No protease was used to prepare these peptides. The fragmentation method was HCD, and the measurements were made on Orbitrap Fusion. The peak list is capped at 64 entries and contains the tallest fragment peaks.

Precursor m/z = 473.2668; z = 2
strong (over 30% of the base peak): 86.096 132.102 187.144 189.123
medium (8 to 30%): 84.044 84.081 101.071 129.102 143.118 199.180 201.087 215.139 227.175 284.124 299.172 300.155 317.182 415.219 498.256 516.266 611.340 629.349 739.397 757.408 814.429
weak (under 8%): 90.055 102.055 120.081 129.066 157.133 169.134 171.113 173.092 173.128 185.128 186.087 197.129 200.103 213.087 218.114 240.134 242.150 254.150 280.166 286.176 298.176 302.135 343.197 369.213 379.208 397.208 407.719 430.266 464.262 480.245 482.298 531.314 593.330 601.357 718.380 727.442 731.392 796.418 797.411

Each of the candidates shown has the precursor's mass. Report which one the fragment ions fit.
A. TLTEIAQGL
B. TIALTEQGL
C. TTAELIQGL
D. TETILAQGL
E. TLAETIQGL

Option E. Matched b and y ions stand at 8 for A, 9 for B, 8 for C, 6 for D and 13 for E.

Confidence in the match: 99%
Assignments:
* 132.102 = y1
* 189.123 = y2
* 317.182 = y3
* 430.266 = y4
* 531.314 = y5
* 731.392 = y7
* 215.139 = b2
* 286.176 = b3
* 415.219 = b4
* 516.266 = b5
* 629.349 = b6
* 757.408 = b7
* 814.429 = b8
* 171.113 = y2-H2O
* 299.172 = y3-H2O
* 300.155 = y3-NH3
* 197.129 = b2-H2O
* 397.208 = b4-H2O
* 498.256 = b5-H2O
* 611.340 = b6-H2O
* 739.397 = b7-H2O
* 796.418 = b8-H2O
* 797.411 = b8-NH3
* 187.144 = a2
* 601.357 = a6
* 464.262 = precursor-H2O++
* 157.133 = internal LA-CO
* 173.092 = internal AE-CO
* 185.128 = internal LA
* 186.087 = internal QG
* 201.087 = internal AE
* 242.150 = internal IQ
* 284.124 = internal AET-H2O
* 302.135 = internal AET
* 343.197 = internal TIQ
* 84.044 = imm(E-H2O)
* 86.096 = imm(L/I)
* 101.071 = imm(Q)
* 102.055 = imm(E)